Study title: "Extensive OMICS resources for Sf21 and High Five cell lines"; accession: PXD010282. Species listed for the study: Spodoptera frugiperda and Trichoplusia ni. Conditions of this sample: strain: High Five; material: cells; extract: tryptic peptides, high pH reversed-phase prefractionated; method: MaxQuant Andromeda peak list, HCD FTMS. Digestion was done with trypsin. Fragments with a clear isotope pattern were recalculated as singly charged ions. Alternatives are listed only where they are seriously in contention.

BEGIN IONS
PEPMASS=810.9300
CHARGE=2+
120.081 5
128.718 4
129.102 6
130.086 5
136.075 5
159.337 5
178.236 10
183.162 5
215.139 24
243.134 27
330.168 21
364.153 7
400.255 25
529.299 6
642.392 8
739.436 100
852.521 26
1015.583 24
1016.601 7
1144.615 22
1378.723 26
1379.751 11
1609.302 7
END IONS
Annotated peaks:
400.255 → y4
529.299 → y5
739.436 → y7
852.521 → y8
1015.583 → y9
1144.615 → y10
1378.723 → y12
243.134 → b2
330.168 → b3
129.102 → y1-H2O
130.086 → y1-NH3
215.139 → a2
364.153 → internal-ESF
120.081 → F immonium
136.075 → Y immonium
Peptide matches: {"IESFEYLPLEGPVK": "99%"}
PTMs: none
Monoisotopic mass: 1619.8447 Da
Matched intensity: 85%
Backbone bonds with an ion: 8 of 13
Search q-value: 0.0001